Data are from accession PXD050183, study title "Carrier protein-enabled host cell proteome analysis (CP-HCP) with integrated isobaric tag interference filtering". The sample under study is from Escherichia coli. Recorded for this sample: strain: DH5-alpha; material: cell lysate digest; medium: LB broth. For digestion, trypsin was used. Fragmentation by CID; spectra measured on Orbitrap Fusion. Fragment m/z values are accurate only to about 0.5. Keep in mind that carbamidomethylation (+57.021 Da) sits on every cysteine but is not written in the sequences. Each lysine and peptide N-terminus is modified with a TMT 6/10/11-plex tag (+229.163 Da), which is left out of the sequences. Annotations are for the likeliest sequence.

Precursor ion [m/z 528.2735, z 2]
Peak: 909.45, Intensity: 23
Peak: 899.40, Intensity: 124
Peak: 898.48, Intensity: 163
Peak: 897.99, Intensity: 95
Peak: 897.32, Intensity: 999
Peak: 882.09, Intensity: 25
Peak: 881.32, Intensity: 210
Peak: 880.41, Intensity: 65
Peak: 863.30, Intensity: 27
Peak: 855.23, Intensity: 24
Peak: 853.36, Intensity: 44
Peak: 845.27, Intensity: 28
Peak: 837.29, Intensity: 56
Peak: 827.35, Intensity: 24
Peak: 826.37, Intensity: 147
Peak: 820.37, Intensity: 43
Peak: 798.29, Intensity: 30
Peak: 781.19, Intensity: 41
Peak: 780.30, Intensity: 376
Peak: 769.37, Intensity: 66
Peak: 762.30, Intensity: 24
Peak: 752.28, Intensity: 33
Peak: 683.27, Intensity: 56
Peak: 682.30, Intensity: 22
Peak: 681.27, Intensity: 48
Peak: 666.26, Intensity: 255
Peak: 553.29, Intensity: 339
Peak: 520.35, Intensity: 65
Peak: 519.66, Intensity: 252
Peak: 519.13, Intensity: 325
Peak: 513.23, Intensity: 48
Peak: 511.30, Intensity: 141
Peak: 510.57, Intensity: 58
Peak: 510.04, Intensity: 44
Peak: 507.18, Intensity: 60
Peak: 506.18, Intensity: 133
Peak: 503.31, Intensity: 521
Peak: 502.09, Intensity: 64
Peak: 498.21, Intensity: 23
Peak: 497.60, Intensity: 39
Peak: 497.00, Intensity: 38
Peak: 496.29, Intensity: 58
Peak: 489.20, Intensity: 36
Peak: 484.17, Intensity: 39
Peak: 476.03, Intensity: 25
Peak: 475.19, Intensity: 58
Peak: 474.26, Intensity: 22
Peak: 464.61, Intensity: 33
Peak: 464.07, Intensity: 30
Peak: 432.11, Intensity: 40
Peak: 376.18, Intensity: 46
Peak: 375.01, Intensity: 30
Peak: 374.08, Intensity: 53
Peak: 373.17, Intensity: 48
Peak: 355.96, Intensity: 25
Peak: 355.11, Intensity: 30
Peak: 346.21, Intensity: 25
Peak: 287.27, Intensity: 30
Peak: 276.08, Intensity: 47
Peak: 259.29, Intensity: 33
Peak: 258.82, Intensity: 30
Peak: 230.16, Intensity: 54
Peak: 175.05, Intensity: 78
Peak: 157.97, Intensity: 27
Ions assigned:
* 175.05 = y1
* 276.08 = y2
* 553.29 = y4
* 769.37 = y6
* 287.27 = b1
* 374.08 = b2
* 503.31 = b3
* 666.26 = b4
* 780.30 = b5
* 881.32 = b6
* 373.17 = y3-NH3
* 762.30 = b5-H2O
* 863.30 = b6-H2O
* 346.21 = a2
* 475.19 = a3
* 853.36 = a6
* 519.13 = precursor-H2O^2+
* 781.19 = b5 13C
Proposed peptide: GSEYNTR, almost certain
PTMs: only the fixed ones
Precursor error: +7.4 ppm
Share of listed intensity explained: 42%
Protein: Galactokinase (galK, P0A6T4)
Observed mass: 1054.532 Da